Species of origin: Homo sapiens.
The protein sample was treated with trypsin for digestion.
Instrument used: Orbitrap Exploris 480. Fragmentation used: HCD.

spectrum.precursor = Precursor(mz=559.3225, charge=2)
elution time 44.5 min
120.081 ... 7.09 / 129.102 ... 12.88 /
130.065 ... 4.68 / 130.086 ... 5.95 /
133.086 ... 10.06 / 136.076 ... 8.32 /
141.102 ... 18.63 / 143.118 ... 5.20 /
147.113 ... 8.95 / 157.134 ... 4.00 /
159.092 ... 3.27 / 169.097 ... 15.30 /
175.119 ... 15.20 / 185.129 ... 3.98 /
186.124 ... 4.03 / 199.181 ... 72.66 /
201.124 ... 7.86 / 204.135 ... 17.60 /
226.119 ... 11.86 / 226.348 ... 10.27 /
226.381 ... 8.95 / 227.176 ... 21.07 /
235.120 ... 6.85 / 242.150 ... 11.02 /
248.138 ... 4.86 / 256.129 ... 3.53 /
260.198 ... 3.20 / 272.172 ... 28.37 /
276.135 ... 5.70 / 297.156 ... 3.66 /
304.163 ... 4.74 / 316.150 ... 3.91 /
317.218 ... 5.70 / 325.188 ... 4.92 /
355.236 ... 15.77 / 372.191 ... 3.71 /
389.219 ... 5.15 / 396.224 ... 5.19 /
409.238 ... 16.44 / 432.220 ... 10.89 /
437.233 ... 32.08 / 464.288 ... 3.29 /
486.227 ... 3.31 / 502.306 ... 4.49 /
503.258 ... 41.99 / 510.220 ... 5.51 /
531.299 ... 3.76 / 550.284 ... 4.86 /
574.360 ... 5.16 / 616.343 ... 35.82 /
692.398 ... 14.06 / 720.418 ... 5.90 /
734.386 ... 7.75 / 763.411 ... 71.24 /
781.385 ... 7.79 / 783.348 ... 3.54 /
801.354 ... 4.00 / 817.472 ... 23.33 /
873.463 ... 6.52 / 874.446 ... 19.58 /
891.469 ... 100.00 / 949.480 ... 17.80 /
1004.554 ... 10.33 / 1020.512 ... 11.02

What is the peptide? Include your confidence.
1. IIQFIAQER 99%

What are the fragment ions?
y7 at 891.47, a2 at 199.18, y6 at 763.41, y4 at 503.26, y5 at 616.34, y7-H2O(2+) at 437.23, b2 at 227.18, y7-NH3 at 874.45, b3 at 355.24, y1 at 175.12, IQ internal at 242.15, y3 at 432.22, y8 at 1004.55, imm. F at 120.08, y7-H2O at 873.46, QF internal at 276.14, IQF internal at 389.22, QF-CO internal at 248.14, y2 at 304.16, b4 at 502.31, IA-CO internal at 157.13, IA internal at 185.13, y4-NH3 at 486.23

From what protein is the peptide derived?
Protein furry homolog-like (FRYL, O94915), residues 410 to 418 (other genes whose proteins hold it: 1).

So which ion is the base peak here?
Peak m/z 891.469 -> y7: the last 7 residues (QFIAQER), charge 1+.

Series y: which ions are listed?
y1, y2, y3, y4, y5, y6, y7 and y8.